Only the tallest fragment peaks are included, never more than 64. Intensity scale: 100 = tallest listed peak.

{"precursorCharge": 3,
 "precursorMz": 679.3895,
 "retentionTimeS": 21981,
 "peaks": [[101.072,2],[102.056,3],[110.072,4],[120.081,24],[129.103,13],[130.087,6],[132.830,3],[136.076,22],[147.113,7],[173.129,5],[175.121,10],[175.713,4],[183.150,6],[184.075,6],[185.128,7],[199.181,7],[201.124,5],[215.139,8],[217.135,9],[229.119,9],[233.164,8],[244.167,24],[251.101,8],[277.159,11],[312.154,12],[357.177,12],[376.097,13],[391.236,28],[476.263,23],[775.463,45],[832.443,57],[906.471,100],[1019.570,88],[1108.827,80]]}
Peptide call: GKDVPFVYLIETAVIFPK
Match probability: 0.90
PTMs: none
Molecular formula: C100H154N20O25
Precursor mass error: +3.6 ppm
Matched intensity: 55%
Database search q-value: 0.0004
Taxon: Toxoplasma gondii
Measured neutral mass: 2035.147 Da
Assigned peaks: 102.056: imm E; 120.081: imm F; 129.103: y1-H2O; 130.087: y1-NH3; 136.076: imm Y; 147.113: y1; 244.167: y2; 312.154: int. DVP; 391.236: y3; 775.463: y7; 906.471: b8; 1019.570: b9

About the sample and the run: Organisms in this study: Homo sapiens and Toxoplasma gondii RH. Proteolytic enzyme: trypsin. Instrument of acquisition: Q Exactive HF.